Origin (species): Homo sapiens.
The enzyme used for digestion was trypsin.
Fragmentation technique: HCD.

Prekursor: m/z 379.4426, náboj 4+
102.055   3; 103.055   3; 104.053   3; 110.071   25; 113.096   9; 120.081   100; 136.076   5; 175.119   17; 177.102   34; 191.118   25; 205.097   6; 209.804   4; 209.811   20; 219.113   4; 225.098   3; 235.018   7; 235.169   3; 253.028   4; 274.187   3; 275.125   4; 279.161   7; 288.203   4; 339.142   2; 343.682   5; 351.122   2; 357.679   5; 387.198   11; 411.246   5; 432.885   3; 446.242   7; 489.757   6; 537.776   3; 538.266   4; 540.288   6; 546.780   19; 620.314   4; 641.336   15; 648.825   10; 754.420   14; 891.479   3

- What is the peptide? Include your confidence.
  {"AFGFNSHLTEHVR": 0.99}

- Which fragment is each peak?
  immonium F 120.08 | internal FG-CO 177.10 | immonium H 110.07 | a_2 191.12 | y_9²⁺ 546.78 | y_1 175.12 | y_5 641.34 | y_6 754.42 | y_11²⁺ 648.83 | y_7²⁺ 446.24 | y_4 540.29 | internal FG 205.10 | y_8²⁺ 489.76 | y_3 411.25 | y_9-NH3²⁺ 538.27 | b_2 219.11 | y_10²⁺ 620.31 | y_2 274.19 | internal SH 225.10 | y_7 891.48 | y_11³⁺ 432.89 | immonium E 102.06 | y_9-H2O²⁺ 537.78 | internal NSH 339.14

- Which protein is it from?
  Zinc finger protein 251 (ZNF251, Q9BRH9), residues 413 to 425.

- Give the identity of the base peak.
  Assignment for m/z 120.081: immonium F, i.e. the immonium ion of phenylalanine.